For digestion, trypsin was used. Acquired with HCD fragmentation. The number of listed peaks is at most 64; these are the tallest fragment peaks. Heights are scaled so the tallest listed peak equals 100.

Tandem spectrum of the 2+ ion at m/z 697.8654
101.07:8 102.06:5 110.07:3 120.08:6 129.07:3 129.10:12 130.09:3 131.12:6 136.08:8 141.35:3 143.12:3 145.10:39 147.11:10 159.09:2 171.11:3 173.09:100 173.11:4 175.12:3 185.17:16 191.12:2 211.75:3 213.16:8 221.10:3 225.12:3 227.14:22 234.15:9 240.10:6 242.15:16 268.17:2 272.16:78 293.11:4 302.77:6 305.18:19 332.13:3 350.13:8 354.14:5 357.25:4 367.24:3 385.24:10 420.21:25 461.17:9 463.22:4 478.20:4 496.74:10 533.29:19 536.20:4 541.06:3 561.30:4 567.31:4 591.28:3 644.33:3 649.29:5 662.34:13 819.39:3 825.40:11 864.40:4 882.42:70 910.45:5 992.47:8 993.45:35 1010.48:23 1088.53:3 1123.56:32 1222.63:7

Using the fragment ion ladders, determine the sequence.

At charge 2+, a precursor m/z of 697.8654 gives a neutral mass of 1393.716 Da.

From a start of water plus a proton (19.018), the y ions read from the C-terminal end:
y1 147.11: +128.09 = K
y2 234.15: +87.04 = S
y3 305.18: +71.03 = A
y4 420.21: +115.03 = D
y5 533.29: +113.08 = L/I
y6 662.34: +129.05 = E
y7 825.40: +163.06 = Y
y8 882.42: +57.02 = G
y9 1010.48: +128.06 = Q
y10 1123.56: +113.08 = L/I
y11 1222.63: +99.07 = V
End of the y ladder to MH+: 172.09 = a gap, perhaps A + T

We read the b series from the N-terminus, starting from a proton (1.007):
b2 173.09: +172.08 = a gap, perhaps A + T
b3 272.16: +99.07 = V
b4 385.24: +113.08 = L/I

These singly charged ions give only part of the sequence: <gap 172.08>VLQGYELDASK. I and L are not distinguished.

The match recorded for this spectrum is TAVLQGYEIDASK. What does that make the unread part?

- TA: calculated 172.085, observed 172.08
The peptide's calculated mass is 1393.709 Da.

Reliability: 0.99
What each peak is:
- 147.11: y1+
- 234.15: y2+
- 305.18: y3+
- 420.21: y4+
- 533.29: y5+
- 662.34: y6+
- 825.40: y7+
- 882.42: y8+
- 1010.48: y9+
- 1123.56: y10+
- 1222.63: y11+
- 173.09: b2+
- 272.16: b3+
- 385.24: b4+
- 129.10: y1-H2O+
- 130.09: y1-NH3+
- 644.33: y6-H2O+
- 992.47: y9-H2O+
- 993.45: y9-NH3+
- 496.74: y9-H2O++
- 367.24: b4-H2O+
- 145.10: a2+
- 357.25: a4+
- 143.12: int. AV-CO
- 171.11: int. AV
- 185.17: int. VL-CO
- 213.16: int. VL
- 242.15: int. LQ
- 293.11: int. YE
- 332.13: int. GYE-H2O
- 350.13: int. GYE
- 463.22: int. GYEI
- 478.20: int. QGYE
- 101.07: imm Q
- 102.06: imm E
- 136.08: imm Y